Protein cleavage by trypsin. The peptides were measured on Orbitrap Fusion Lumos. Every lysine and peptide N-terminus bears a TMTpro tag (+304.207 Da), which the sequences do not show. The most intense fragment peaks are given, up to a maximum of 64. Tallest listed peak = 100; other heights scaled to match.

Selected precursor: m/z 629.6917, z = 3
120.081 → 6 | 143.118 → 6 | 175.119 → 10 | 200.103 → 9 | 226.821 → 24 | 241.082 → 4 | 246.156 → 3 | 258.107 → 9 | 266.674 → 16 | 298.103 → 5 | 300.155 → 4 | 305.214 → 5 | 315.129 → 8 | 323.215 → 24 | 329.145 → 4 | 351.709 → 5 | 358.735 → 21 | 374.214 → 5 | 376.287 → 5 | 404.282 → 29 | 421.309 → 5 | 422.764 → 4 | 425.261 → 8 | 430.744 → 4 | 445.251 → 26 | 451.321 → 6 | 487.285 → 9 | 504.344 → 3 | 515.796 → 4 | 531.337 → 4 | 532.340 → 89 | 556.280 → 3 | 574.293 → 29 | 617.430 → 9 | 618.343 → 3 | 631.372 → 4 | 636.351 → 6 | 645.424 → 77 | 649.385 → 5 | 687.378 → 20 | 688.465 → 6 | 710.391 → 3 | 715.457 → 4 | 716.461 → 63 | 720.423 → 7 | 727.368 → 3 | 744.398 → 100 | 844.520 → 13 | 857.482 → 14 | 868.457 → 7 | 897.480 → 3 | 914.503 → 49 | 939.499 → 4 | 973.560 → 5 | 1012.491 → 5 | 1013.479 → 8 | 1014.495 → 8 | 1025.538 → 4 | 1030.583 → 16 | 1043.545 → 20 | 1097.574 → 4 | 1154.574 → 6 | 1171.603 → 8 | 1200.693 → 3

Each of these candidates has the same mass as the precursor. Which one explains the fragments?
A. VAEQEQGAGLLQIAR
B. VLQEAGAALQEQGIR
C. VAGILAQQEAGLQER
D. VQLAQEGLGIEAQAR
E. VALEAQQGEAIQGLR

Answer: D, VQLAQEGLGIEAQAR. b and y ions that find a matching peak: 3 for A, 5 for B, 4 for C, 19 for D and 2 for E.

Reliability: 99%
Peak identities: 175.119 is y1+, 200.103 is AQ internal, 246.156 is y2+, 258.107 is QE internal, 300.155 is EGL internal, 305.214 is tag ion, 315.129 is QEG internal, 329.145 is AQE internal, 374.214 is y3+, 376.287 is a1+, 404.282 is b1+, 445.251 is y4+, 504.344 is a2+, 532.340 is b2+, 556.280 is y5-H2O+, 574.293 is y5+, 617.430 is a3+, 645.424 is b3+, 687.378 is y6+, 688.465 is a4+, 716.461 is b4+, 727.368 is y7-NH3+, 744.398 is y7+, 844.520 is b5+, 857.482 is y8+, 897.480 is y9-NH3+, 914.503 is y9+, 973.560 is b6+, 1025.538 is y10-H2O+, 1030.583 is b7+, 1043.545 is y10+, 1154.574 is y11-NH3+, 1171.603 is y11+, 1200.693 is b9+
Likely co-fragmented peptide: GLSSAASAASAAVDHIR (3+), giving 425.261 is y3+, 649.385 is b4+, 710.391 is y6+, 720.423 is b5+, 868.457 is y8+, 939.499 is y9+, 1097.574 is y11+